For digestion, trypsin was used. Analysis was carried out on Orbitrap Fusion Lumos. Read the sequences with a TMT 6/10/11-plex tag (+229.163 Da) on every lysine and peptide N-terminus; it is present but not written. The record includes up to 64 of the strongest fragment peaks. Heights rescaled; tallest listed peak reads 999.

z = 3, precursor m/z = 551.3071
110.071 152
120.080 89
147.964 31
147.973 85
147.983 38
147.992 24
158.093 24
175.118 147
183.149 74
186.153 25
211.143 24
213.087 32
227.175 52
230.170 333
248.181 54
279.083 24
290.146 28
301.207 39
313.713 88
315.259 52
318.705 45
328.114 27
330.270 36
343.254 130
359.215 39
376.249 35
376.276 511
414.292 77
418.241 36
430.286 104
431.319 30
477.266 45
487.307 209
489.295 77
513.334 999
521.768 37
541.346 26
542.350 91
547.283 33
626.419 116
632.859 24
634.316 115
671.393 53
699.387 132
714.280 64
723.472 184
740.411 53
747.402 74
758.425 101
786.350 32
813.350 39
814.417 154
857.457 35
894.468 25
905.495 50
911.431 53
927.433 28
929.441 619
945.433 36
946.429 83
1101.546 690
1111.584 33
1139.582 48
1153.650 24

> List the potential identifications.
LSGPDDDPLHK
Est. probability: 99%

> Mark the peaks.
513.334 is y2, 929.441 is b7, 376.276 is y1, 230.170 is whole tag, 487.307 is b3, 723.472 is y4, 814.417 is b6, 110.071 is imm. H, 699.387 is b5, 343.254 is b1, 626.419 is y3, 430.286 is b2, 313.713 is y3^2, 183.149 is int PL-CO, 911.431 is b7-H2O, 671.393 is a5, 315.259 is a1, 1139.582 is b9, 477.266 is y6^2, 1111.584 is a9, 213.087 is int PD, 328.114 is int PDD, 211.143 is int PL